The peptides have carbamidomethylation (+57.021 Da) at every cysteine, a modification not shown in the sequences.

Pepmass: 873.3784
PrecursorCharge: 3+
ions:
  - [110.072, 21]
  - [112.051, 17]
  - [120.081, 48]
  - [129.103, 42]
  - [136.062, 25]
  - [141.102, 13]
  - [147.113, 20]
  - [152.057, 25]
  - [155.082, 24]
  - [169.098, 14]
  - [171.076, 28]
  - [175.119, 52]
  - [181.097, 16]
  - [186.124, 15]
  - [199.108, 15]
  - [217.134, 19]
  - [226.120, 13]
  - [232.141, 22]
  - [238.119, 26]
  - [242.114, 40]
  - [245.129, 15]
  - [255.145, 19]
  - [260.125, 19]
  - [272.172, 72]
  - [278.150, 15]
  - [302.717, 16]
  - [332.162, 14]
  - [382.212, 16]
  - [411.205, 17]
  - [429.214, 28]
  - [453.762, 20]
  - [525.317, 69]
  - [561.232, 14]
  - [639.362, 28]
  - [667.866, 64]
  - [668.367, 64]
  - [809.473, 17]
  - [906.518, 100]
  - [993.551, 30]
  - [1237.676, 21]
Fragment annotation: -
Rank 1: unassigned
Observed mass: 2617.113 Da

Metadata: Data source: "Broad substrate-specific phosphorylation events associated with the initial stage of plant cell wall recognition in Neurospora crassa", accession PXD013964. Sample from Neurospora crassa. Sample details: strain: FGSC 2489; genotype: wild type; medium: Vogel's salts, pre-grown on 2% sucrose; treatment: D-xylose; dose: 2 mM; time: 2 minute; extract: IMAC phosphopeptide enrichment. Analysis was carried out on Q Exactive.